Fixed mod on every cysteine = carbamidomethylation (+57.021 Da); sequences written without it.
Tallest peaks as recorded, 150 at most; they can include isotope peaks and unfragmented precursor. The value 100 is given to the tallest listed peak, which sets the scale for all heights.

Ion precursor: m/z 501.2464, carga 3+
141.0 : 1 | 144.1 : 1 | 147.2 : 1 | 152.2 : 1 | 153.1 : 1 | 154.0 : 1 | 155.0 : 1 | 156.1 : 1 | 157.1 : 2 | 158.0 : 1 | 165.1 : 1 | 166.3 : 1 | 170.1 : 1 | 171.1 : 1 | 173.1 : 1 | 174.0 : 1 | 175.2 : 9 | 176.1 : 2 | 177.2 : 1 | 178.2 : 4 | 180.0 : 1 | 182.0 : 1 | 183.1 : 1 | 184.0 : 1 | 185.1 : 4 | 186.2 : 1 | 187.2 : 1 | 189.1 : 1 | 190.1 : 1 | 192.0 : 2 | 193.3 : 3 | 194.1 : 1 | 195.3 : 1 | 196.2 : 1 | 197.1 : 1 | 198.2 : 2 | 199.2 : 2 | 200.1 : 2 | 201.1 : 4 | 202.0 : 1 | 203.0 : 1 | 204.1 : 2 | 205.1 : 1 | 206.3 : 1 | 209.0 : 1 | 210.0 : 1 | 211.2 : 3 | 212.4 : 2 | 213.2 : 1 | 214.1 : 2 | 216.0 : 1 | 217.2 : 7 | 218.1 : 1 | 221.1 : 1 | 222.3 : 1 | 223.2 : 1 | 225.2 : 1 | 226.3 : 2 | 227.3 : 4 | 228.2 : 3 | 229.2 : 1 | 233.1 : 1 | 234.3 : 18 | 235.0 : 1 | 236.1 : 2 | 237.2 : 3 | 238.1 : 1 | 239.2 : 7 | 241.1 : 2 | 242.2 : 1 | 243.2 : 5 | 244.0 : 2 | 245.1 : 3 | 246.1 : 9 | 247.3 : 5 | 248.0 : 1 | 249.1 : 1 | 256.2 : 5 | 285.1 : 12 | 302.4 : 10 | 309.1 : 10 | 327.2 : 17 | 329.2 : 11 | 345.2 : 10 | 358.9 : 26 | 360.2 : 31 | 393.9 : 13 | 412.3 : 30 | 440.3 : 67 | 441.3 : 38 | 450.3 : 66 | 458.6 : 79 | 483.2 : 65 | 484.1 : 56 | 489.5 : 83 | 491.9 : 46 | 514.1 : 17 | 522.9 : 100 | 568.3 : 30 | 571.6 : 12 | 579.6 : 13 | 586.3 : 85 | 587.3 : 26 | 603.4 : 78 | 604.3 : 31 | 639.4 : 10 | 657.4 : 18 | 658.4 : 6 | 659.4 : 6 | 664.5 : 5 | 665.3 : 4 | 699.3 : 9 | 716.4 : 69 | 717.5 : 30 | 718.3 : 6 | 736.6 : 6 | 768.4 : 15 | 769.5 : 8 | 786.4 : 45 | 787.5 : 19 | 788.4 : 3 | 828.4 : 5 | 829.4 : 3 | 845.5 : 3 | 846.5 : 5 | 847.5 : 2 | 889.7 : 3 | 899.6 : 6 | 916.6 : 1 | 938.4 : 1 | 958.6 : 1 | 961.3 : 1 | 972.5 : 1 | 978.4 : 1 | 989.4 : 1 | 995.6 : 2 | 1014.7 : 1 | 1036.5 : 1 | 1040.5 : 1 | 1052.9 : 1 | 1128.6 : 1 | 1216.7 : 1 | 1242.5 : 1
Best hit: ESQIGAAELNENAR
Chance of being right: 99%
Mods: none
Calculated monoisotopic mass: 1500.7168 Da
Precursor error: +0.3 ppm
Cleavages seen: 11 of 13
Protein match: Transcription regulatory protein SNF12 (SNF12, P53628)
Organism: Saccharomyces cerevisiae
Observed mass: 1500.717 Da
Order not fixed by the main ion series: E1-S2, G5-A6
Peak annotations: 175.2 y1 | 217.2 b2 | 245.1 y4++ | 246.1 y2 | 302.4 y5++ | 327.2 b3-H2O | 329.2 b7++ | 345.2 b3 | 358.9 y6++ | 360.2 y3 | 393.9 b8++ | 440.3 b4-H2O | 450.3 b9++ | 458.6 y8++ | 489.5 y4 | 522.9 y10++ | 568.3 b6-H2O | 579.6 y11++ | 586.3 b6 | 587.3 b6 13C | 603.4 y5 | 604.3 y5 13C | 639.4 b7-H2O | 657.4 b7 | 658.4 b7 13C | 664.5 b13++ | 699.3 y6-NH3 | 716.4 y6 | 717.5 y6 13C | 768.4 b8-H2O | 769.5 b8-H2O 13C | 786.4 b8 | 787.5 b8 13C | 828.4 y7-NH3 | 829.4 y7-NH3 13C | 845.5 y7 | 899.6 b9

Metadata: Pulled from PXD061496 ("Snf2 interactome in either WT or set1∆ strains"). Organism(s): Saccharomyces cerevisiae. Sample details: material: Snf2-GFP affinity purification; extract: GFP nanobody pull-down, in-gel trypsin digest. The peptides come from proteins digested with trypsin. Data acquired on Orbitrap Fusion. Fragment m/z values are accurate only to about 0.5.